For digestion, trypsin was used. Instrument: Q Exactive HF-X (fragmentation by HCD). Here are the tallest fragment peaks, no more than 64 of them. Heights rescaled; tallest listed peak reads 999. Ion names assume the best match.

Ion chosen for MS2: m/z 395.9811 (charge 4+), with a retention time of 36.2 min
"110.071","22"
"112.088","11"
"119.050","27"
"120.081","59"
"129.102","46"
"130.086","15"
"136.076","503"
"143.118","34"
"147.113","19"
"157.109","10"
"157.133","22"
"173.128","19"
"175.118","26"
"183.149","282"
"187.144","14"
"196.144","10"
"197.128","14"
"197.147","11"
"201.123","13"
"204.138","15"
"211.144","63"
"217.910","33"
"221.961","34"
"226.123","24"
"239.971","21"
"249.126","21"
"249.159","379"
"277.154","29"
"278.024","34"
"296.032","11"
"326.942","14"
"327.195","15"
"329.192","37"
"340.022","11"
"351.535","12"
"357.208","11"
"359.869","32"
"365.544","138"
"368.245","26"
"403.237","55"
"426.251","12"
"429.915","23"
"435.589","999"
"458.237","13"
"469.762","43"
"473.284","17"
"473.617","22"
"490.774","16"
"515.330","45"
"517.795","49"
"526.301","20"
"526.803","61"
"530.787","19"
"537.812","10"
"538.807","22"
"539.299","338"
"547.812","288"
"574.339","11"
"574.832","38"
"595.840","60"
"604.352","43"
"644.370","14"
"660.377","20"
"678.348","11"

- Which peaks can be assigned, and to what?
  175.12 = y1 | 329.19 = y3 | 458.24 = y4 | 357.21 = y6++ | 547.81 = y9++ | 365.54 = y9+++ | 604.35 = y10++ | 403.24 = y10+++ | 435.59 = y11+++ | 326.94 = y11++++ | 473.28 = y12+++ | 277.15 = b2 | 157.11 = y1-H2O | 490.77 = y8-NH3++ | 538.81 = y9-H2O++ | 539.30 = y9-NH3++ | 595.84 = y10-NH3++ | 644.37 = y11-NH3++ | 249.16 = a2 | 183.15 = internal-IP-CO | 211.14 = internal-IP | 112.09 = immonium R-NH3 | 136.08 = immonium Y | 327.20 = y11++++ 13C | 473.62 = y12+++ 13C

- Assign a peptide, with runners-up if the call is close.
  1) YIPLPQRVREGPR (confidence 0.99)